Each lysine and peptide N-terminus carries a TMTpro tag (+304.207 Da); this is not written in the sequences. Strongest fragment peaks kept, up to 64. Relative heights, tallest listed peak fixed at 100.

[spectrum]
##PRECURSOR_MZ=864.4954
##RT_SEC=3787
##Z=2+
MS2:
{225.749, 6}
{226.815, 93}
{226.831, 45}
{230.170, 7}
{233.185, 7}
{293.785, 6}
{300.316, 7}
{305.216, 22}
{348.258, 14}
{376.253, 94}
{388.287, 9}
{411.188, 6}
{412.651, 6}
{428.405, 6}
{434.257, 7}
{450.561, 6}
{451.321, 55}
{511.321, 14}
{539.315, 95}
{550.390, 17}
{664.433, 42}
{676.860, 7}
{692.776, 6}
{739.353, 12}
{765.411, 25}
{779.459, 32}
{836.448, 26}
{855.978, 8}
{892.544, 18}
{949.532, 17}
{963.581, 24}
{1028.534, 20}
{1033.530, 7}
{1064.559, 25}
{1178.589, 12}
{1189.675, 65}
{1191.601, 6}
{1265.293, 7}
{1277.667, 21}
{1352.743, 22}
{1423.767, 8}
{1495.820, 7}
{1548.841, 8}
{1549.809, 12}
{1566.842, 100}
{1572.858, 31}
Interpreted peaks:
305.216,intact tag
348.258,a1
376.253,b1
451.321,y1
511.321,a2
539.315,b2
550.390,y2
664.433,y3
765.411,b4
779.459,y4
836.448,b5
855.978,p-NH3 2+
892.544,y5
949.532,b6
963.581,y6
1064.559,b7
1189.675,y8
1277.667,b9
1352.743,y9
Proposed peptides:
1. AYPEALDNVK | 0.99
Calculated mass: 1726.9751 Da
Share of listed intensity explained: 58%
Protein: FAD dependent oxidoreductase domain-containing protein (Bd3778, Q6MGY8)
Protein positions: 291-300
Species: Bdellovibrio bacteriovorus
Precursor neutral mass: 1726.976 Da

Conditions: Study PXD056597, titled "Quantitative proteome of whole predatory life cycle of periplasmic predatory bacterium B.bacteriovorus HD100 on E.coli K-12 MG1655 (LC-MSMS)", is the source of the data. The analysed material came from Bdellovibrio bacteriovorus HD100. Experimental condition: strain: HD100 and K-12 MG1655; material: cell pellet; genotype: wild type; medium: Ca/HEPES buffer. Peptides were produced with trypsin as the protease. The instrument used was Orbitrap Fusion Lumos.